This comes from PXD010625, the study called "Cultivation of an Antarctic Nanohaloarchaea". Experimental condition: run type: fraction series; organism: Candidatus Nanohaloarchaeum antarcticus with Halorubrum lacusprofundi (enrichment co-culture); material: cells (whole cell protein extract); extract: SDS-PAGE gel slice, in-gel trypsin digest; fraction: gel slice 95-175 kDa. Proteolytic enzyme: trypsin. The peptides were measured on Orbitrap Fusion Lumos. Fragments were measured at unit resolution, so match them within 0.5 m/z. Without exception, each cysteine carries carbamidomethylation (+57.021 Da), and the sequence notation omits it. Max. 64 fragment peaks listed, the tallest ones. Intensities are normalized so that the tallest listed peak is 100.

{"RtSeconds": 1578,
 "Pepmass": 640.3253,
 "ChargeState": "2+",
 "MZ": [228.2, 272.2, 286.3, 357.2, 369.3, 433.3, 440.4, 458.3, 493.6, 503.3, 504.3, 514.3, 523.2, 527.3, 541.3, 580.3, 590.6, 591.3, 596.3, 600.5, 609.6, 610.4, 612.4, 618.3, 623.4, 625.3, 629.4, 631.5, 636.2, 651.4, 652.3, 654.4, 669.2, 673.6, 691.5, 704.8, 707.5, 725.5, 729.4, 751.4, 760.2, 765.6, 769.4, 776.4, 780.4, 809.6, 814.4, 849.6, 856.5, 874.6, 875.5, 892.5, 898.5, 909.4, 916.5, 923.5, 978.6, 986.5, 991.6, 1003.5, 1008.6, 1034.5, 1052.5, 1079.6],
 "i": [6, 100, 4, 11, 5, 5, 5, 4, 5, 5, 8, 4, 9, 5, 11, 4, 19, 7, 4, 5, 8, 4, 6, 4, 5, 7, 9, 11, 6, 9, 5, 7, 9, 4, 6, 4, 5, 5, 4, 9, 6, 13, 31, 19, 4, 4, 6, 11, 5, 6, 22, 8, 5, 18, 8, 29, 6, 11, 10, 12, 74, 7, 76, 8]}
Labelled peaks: y2 +PR = 272.2; y5 +NQD = 629.4; y6 +F = 776.4; y7 +F = 923.5; y8 +E = 1052.5; b2 +VK = 228.2; b3 +E = 357.2; b4 +F = 504.3; b5 +F = 651.4; b8 +NQD = 1008.6; y3-H2O = 369.3; y8-H2O = 1034.5; b7-H2O = 875.5; b8-NH3 = 991.6; parent-H2O²⁺ = 631.5; b5 isotope = 652.3
Top hit: VKEFFNQDPR, probability 0.99
Modifications: none; Elemental formula: C58H86N16O17; Mass error: +0.3 ppm; Bonds covered: 5 of 9; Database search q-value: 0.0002; Residues whose order the peaks leave open: V1-K2, N6-D8, P9-R10